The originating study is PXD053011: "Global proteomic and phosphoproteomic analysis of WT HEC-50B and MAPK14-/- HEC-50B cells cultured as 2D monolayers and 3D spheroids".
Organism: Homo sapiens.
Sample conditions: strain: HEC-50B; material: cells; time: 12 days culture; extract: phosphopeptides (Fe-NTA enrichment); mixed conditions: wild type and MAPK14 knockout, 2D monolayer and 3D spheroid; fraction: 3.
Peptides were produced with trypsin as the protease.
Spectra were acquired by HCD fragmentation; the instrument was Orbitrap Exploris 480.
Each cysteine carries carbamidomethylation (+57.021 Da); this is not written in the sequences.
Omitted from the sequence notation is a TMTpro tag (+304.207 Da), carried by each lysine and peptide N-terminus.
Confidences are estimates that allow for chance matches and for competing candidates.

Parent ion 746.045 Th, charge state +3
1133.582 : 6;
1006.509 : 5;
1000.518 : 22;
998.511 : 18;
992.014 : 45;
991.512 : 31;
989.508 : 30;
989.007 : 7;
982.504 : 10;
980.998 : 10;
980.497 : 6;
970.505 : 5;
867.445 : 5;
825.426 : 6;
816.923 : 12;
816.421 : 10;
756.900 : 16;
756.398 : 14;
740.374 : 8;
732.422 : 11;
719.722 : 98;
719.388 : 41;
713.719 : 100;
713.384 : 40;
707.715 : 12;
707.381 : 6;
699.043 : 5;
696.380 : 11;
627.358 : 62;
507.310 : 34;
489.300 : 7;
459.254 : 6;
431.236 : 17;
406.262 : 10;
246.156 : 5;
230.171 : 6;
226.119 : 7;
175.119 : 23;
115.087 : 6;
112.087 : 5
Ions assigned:
  175.119 y1
  246.156 y2
  431.236 y4
  627.358 y6
  406.262 b1
  507.310 b2
  732.422 b4
  696.380 y7-H3PO4
  816.421 y17-H3PO4^2+
  489.300 b2-H2O
  756.398 b13-H3PO4^2+
  713.384 p-H3PO4^3+
  740.374 p-NH3^3+
  112.087 immonium R-NH3
  713.719 p-H3PO4^3+ M+1
  756.900 b13-H3PO4^2+ M+1
  816.923 y17-H3PO4^2+ M+1
Best hit: TTPQQGASGPGRS[Phospho]PVGQAR
Chance of being right: 0.90
PTMs: phosphorylation on S13
Elemental formula: C83[13C]7H152N29[15N]2O33P
Calculated monoisotopic mass: 2235.1082 Da
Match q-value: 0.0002
Protein match: Rho guanine nucleotide exchange factor 5 (ARHGEF5, Q12774)
Precursor neutral mass: 2235.113 Da